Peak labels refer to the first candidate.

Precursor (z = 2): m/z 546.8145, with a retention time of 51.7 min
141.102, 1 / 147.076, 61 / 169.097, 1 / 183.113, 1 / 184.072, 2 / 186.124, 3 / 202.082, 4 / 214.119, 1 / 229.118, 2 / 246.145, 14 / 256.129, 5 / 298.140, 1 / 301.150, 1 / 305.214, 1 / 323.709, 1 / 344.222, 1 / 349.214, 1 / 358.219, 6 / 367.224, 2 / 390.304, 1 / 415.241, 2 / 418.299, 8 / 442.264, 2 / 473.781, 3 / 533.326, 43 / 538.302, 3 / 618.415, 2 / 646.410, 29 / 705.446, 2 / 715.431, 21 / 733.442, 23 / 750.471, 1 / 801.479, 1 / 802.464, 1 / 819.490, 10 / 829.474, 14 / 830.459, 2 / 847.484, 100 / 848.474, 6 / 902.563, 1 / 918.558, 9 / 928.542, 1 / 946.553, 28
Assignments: 147.076 is y1, 246.145 is y2, 418.299 is b1, 533.326 is b2, 646.410 is b3, 733.442 is b4, 847.484 is b5, 946.553 is b6, 229.118 is y2-NH3, 715.431 is b4-H2O, 829.474 is b5-H2O, 830.459 is b5-NH3, 928.542 is b6-H2O, 390.304 is a1, 618.415 is a3, 705.446 is a4, 819.490 is a5, 918.558 is a6, 538.302 is p-NH3++, 184.072 is int SN-H2O, 186.124 is int NV-CO, 202.082 is int SN, 214.119 is int NV, 301.150 is int SNV, 305.214 is whole tag
Matches:
- (tmtpro)-LDLSNVQ	0.99
Mods: a TMTpro tag on the N-terminus | Elemental formula: C41[13C]7H82N10[15N]2O16 | Theoretical neutral mass: 1091.6147 Da | Bonds covered: 6 of 6 | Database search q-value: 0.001 | Precursor neutral mass: 1091.614 Da | Specificity: one end was not made by the enzyme | Order not fixed by the main ion series: none

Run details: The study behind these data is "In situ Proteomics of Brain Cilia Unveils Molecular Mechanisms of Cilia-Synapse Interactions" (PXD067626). Sample source (organism): Mus musculus. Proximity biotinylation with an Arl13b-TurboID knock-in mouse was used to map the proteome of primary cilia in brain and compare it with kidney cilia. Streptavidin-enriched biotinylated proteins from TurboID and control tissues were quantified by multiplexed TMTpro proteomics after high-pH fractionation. Conditions of this sample: extract: streptavidin-enriched biotinylated proteins; fraction: fraction 4. Protease for the digest: trypsin. The method of fragmentation was HCD.